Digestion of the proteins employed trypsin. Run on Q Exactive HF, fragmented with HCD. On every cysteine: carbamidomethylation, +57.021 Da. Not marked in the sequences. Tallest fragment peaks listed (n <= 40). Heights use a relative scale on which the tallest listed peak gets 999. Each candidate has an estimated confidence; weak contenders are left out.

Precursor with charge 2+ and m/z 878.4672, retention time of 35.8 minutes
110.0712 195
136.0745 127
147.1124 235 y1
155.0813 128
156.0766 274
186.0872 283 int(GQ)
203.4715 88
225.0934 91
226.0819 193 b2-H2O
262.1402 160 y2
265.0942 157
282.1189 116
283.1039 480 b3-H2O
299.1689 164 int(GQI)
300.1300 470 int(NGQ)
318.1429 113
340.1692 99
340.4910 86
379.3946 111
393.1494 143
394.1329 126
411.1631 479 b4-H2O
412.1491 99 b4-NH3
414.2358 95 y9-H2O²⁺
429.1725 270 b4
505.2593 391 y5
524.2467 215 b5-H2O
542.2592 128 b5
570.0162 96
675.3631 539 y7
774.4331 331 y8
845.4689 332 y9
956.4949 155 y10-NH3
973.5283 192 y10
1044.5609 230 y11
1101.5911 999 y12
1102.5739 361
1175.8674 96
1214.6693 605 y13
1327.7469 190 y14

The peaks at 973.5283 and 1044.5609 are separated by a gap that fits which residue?
Delta = 71.0326; match: alanine (A) (residue mass 71.0371).

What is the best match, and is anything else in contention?
ENGQILGAQAVGISGVDK
Est. probability: 0.99

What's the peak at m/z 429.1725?
m/z 429.1725 is due to b4, that is, the first 4 residues (ENGQ), charge 1+.

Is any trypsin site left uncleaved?
None were missed.

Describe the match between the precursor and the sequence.
The deviation from the calculated m/z of 878.4654 is +2.0 ppm.

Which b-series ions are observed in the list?
b4 and b5.